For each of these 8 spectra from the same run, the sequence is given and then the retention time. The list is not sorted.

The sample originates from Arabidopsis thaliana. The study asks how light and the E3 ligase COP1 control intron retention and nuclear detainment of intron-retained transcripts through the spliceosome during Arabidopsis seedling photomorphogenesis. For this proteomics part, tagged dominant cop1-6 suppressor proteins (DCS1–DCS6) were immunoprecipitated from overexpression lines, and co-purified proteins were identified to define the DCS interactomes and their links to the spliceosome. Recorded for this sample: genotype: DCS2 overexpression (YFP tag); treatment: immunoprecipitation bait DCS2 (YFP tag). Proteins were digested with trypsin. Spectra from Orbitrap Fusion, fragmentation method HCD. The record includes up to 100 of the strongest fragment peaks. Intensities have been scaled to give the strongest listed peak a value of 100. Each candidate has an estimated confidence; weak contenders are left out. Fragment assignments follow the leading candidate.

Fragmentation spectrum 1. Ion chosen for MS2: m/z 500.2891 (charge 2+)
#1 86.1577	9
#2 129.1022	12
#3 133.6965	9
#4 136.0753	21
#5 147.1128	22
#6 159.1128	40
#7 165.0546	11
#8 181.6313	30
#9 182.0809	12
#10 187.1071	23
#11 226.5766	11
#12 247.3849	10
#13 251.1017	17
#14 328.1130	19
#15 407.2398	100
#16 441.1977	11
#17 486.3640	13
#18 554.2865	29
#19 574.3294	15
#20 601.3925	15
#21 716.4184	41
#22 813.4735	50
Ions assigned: [(147.1128, "y1+ +K"), (486.3640, "y4+ +ILL"), (601.3925, "y5+ +D"), (716.4184, "y6+ +D"), (813.4735, "y7+ +P"), (407.2398, "y7++"), (187.1071, "b2+ +VS"), (129.1022, "y1-H2O+"), (159.1128, "a2+"), (328.1130, "int. PDD"), (441.1977, "int. PDDI")]
Plausible peptides:
1. VSPDDILLK 99%
Retention time: 69.8 min

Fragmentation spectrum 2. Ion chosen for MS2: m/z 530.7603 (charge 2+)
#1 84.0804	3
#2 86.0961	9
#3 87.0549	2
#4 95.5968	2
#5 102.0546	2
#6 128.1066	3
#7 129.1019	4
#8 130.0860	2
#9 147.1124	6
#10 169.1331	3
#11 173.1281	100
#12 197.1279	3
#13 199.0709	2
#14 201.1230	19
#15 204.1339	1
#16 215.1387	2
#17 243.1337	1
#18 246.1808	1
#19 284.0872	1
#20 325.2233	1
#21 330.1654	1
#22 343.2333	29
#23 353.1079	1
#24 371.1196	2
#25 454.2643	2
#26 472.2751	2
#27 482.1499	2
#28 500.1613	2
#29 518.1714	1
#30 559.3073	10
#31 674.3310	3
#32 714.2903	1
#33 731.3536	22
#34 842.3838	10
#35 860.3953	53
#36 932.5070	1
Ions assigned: [(147.1124, "y1+ +K"), (246.1808, "y2+ +V"), (343.2333, "y3+ +P"), (472.2751, "y4+ +E"), (559.3073, "y5+ +S"), (674.3310, "y6+ +D"), (731.3536, "y7+ +G"), (860.3953, "y8+ +E"), (201.1230, "b2+ +SI"), (330.1654, "b3+ +E"), (129.1019, "y1-H2O+"), (130.0860, "y1-NH3+"), (325.2233, "y3-H2O+"), (454.2643, "y4-H2O+"), (842.3838, "y8-H2O+"), (173.1281, "a2+"), (169.1331, "int. PV-CO"), (197.1279, "int. PV"), (215.1387, "int. IE-CO"), (243.1337, "int. IE"), (84.0804, "immonium K-NH3"), (86.0961, "immonium L/I"), (102.0546, "immonium E")]
Plausible peptides:
1. SIEGDSEPVK 99%
Retention time: 22.3 min

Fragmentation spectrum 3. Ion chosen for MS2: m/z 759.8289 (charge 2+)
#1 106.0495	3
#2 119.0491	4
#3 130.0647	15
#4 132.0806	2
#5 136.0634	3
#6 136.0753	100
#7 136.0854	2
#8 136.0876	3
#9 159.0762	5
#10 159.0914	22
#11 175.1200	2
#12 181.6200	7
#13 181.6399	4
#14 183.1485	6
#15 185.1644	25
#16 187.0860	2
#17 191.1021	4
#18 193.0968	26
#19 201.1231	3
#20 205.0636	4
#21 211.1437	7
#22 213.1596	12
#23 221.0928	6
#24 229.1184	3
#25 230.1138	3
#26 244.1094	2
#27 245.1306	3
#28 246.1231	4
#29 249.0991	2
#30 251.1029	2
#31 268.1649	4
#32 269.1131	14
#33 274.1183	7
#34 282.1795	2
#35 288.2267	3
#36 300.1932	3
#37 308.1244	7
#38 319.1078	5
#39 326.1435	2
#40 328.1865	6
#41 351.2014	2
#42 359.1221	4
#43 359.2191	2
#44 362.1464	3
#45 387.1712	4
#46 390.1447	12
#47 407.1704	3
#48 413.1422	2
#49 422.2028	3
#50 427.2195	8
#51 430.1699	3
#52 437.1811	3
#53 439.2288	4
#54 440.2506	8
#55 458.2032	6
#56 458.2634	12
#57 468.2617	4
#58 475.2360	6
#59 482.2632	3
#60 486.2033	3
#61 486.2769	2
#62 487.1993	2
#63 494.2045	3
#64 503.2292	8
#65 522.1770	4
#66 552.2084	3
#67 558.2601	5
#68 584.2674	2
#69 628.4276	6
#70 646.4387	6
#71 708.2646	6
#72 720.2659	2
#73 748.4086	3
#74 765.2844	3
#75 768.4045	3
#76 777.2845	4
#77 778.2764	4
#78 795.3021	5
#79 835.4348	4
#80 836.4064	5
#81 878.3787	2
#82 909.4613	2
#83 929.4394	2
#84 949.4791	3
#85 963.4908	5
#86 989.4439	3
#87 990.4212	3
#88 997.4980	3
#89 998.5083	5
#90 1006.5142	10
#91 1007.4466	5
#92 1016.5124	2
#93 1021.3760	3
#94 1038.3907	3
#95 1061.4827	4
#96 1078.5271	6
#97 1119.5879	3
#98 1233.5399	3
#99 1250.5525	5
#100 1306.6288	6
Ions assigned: [(106.0495, "y1+ +S"), (269.1131, "y2+ +Y"), (213.1596, "b2+ +LV"), (300.1932, "b3+ +S"), (486.2769, "b4+ +W"), (1007.4466, "b8+"), (1250.5525, "b10+ +WG"), (251.1029, "y2-H2O+"), (308.1244, "y3-H2O+"), (494.2045, "y4-H2O+"), (282.1795, "b3-H2O+"), (468.2617, "b4-H2O+"), (989.4439, "b8-H2O+"), (990.4212, "b8-NH3+"), (1233.5399, "b10-NH3+"), (185.1644, "a2+"), (359.1221, "int. DNE"), (407.1704, "int. WGY"), (430.1699, "int. NEW"), (437.1811, "int. SWY"), (552.2084, "int. SWYD"), (136.0753, "immonium Y"), (159.0914, "immonium W")]
Plausible peptides:
1. LVSWYDNEWGYS 99%
Retention time: 102.7 min

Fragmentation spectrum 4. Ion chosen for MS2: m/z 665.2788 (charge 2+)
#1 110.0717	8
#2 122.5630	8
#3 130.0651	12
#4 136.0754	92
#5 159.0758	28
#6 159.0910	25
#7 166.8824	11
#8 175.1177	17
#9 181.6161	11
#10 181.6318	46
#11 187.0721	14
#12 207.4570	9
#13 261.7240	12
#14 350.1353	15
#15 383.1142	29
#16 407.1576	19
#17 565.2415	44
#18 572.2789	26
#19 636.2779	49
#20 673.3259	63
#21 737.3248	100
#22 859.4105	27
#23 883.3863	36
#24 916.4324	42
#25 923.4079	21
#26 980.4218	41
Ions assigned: [(175.1177, "y1+ +R"), (565.2415, "y4+ +NM[+15.9949]E"), (636.2779, "y5+ +A"), (737.3248, "y6+ +T"), (923.4079, "y7+ +W"), (980.4218, "y8+ +G"), (187.0721, "b2+ +GE"), (350.1353, "b3+ +Y"), (407.1576, "b4+ +G"), (572.2789, "y5-CH4SO+"), (673.3259, "y6-CH4SO+"), (859.4105, "y7-CH4SO+"), (916.4324, "y8-CH4SO+"), (159.0758, "a2+"), (136.0754, "immonium Y"), (159.0910, "immonium W")]
Plausible peptides:
1. GEYGWTANM[+15.9949]ER 99%
Retention time: 37.6 min

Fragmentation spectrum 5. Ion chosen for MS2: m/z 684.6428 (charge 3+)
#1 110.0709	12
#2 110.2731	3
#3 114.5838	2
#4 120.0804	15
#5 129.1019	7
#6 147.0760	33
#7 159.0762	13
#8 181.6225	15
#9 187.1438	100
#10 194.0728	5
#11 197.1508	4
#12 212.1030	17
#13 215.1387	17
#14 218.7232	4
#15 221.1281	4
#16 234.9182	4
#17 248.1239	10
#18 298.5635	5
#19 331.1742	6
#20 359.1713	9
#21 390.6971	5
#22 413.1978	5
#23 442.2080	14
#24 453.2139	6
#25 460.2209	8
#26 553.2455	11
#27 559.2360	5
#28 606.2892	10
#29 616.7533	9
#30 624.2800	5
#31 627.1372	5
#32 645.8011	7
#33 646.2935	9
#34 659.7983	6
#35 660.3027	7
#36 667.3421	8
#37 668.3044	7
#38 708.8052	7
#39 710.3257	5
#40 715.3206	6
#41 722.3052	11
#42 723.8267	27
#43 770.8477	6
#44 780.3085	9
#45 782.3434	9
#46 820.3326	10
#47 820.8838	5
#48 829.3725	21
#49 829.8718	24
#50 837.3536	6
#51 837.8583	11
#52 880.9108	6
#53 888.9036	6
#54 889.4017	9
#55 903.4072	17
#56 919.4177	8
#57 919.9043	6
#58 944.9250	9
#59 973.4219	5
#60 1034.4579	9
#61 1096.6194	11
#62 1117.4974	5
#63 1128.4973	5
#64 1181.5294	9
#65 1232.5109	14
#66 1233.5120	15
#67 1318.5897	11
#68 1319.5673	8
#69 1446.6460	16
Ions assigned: [(147.0760, "y2+ +GA"), (248.1239, "y3+ +T"), (606.2892, "y6+ +PNF"), (215.1387, "b2+ +TL"), (667.3421, "b6+"), (919.4177, "b8+ +HD"), (460.2209, "b8++"), (1034.4579, "b9+ +D"), (1181.5294, "b10+ +F"), (1318.5897, "b11+ +H"), (659.7983, "b11++"), (1446.6460, "b12+ +Q"), (723.8267, "b12++"), (829.3725, "b14++ +PN"), (413.1978, "b4-H2O+"), (715.3206, "b12-NH3++"), (944.9250, "b16-NH3++"), (973.4219, "b17-NH3++"), (187.1438, "a2+"), (159.0762, "int. TG"), (212.1030, "int. PN"), (359.1713, "int. PNF"), (453.2139, "int. DTVH"), (110.0709, "immonium H"), (120.0804, "immonium F"), (660.3027, "b11++ iso1"), (829.8718, "b14++ iso1")]
Plausible peptides:
1. TLDTVHHDDFHQPNFTGA 99%
Retention time: 55.9 min

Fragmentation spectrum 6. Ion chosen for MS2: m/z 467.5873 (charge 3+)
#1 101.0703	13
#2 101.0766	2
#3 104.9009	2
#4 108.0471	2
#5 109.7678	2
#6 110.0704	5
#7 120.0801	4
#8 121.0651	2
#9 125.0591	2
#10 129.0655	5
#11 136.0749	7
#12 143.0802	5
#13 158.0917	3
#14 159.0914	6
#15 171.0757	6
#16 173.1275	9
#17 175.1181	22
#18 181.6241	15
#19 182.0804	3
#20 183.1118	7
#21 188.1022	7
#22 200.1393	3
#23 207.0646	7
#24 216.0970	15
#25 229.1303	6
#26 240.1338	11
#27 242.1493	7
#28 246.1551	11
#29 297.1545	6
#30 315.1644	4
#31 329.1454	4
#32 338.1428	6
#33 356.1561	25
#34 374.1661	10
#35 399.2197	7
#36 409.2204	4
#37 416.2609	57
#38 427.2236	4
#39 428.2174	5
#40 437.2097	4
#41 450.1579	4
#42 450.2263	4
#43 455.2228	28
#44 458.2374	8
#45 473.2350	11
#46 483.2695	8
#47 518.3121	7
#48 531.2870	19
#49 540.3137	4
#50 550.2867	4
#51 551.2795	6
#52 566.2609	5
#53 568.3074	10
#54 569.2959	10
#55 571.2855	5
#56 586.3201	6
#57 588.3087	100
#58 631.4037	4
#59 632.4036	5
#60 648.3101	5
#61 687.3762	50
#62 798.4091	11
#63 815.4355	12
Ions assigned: [(175.1181, "y1+ +R"), (246.1551, "y2+ +A"), (416.2609, "y4+ +GI"), (531.2870, "y5+ +D"), (588.3087, "y6+ +G"), (687.3762, "y7+ +V"), (815.4355, "y8+ +Q"), (216.0970, "b2+ +NT"), (374.1661, "b4+ +GT"), (473.2350, "b5+ +V"), (586.3201, "b6+ +L"), (158.0917, "y1-NH3+"), (229.1303, "y2-NH3+"), (571.2855, "y6-NH3+"), (798.4091, "y8-NH3+"), (399.2197, "y8-H2O++"), (356.1561, "b4-H2O+"), (455.2228, "b5-H2O+"), (568.3074, "b6-H2O+"), (569.2959, "b6-NH3+"), (188.1022, "a2+"), (242.1493, "int. LQ"), (329.1454, "int. VGDG"), (101.0703, "immonium Q")]
Plausible peptides:
1. NTGTVLQVGDGIAR 99%
Retention time: 61.0 min

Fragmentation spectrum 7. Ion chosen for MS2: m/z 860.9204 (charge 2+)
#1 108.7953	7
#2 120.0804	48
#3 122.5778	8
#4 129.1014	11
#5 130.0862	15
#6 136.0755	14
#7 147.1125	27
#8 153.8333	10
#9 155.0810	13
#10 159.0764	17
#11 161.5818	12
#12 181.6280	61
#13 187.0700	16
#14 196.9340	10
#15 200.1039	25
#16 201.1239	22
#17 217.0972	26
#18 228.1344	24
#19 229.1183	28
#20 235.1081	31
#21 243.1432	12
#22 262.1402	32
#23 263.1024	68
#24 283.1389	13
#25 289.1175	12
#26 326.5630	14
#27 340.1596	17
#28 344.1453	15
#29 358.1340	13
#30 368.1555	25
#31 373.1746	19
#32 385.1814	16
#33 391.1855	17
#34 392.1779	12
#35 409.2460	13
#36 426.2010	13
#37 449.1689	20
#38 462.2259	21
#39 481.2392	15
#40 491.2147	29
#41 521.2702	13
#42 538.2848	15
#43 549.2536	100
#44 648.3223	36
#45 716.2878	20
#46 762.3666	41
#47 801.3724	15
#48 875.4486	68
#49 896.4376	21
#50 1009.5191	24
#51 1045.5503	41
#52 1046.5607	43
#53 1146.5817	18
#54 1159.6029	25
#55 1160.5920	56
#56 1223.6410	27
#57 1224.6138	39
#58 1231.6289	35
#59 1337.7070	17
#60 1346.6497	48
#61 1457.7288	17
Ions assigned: [(147.1125, "y1+ +K"), (262.1402, "y2+ +D"), (391.1855, "y3+ +E"), (462.2259, "y4+ +A"), (549.2536, "y5+ +S"), (648.3223, "y6+ +V"), (762.3666, "y7+ +N"), (875.4486, "y8+ +L"), (1045.5503, "y10+ +GI"), (1159.6029, "y11+ +N"), (263.1024, "b2+ +FD"), (491.2147, "b4+ +ID"), (129.1014, "y1-H2O+"), (130.0862, "y1-NH3+"), (373.1746, "y3-H2O+"), (716.2878, "b7-NH3+"), (235.1081, "a2+"), (159.0764, "int. SA"), (187.0700, "int. DA"), (201.1239, "int. DI-CO"), (228.1344, "int. LN"), (229.1183, "int. DI"), (344.1453, "int. DID"), (358.1340, "int. DANG"), (120.0804, "immonium F"), (1046.5607, "y10+ iso1")]
Plausible peptides:
1. FDIDANGILNVSAEDK 99%
Retention time: 96.6 min

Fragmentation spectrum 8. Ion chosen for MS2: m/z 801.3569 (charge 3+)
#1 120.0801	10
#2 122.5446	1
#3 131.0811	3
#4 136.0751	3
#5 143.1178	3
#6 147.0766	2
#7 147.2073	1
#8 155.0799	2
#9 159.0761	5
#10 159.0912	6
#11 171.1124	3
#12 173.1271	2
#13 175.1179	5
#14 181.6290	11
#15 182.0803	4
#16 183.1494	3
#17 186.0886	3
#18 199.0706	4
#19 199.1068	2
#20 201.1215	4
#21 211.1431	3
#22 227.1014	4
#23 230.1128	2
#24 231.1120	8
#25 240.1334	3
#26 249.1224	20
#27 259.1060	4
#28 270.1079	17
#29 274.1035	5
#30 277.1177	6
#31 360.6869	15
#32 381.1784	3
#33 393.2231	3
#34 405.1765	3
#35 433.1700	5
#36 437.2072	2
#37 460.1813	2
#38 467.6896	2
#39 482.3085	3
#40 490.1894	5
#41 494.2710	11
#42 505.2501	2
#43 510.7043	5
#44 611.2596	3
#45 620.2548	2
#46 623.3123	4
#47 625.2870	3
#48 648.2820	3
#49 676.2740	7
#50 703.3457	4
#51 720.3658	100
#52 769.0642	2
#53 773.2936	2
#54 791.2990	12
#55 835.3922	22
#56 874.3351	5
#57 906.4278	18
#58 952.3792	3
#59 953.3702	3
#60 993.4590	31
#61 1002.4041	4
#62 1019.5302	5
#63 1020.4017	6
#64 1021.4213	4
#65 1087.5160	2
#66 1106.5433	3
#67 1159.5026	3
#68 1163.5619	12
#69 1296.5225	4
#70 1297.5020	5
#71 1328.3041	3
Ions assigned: [(175.1179, "y1+ +R"), (393.2231, "y3+ +FA"), (494.2710, "y4+ +T"), (623.3123, "y5+ +E"), (720.3658, "y6+ +P"), (360.6869, "y6++"), (835.3922, "y7+ +D"), (906.4278, "y8+ +A"), (993.4590, "y9+ +S"), (1106.5433, "y10+ +L"), (1163.5619, "y11+ +G"), (277.1177, "b2+ +EF"), (952.3792, "b8+"), (1296.5225, "b12+"), (259.1060, "b2-H2O+"), (249.1224, "a2+"), (131.0811, "int. SA-CO"), (143.1178, "int. GL-CO"), (155.0799, "int. PG"), (159.0761, "int. SA"), (171.1124, "int. GL"), (173.1271, "int. LS-CO"), (199.1068, "int. PE-CO"), (201.1215, "int. LS"), (227.1014, "int. PE"), (230.1128, "int. TAG"), (270.1079, "int. PGD"), (274.1035, "int. SAD"), (433.1700, "int. PGDY"), (460.1813, "int. GWDT"), (490.1894, "int. PGDYG"), (676.2740, "int. PGDYGW"), (120.0801, "immonium F"), (136.0751, "immonium Y"), (159.0912, "immonium W")]
Plausible peptides:
1. EFPGDYGWDTAGLSADPETFAR 99%
Retention time: 105.5 min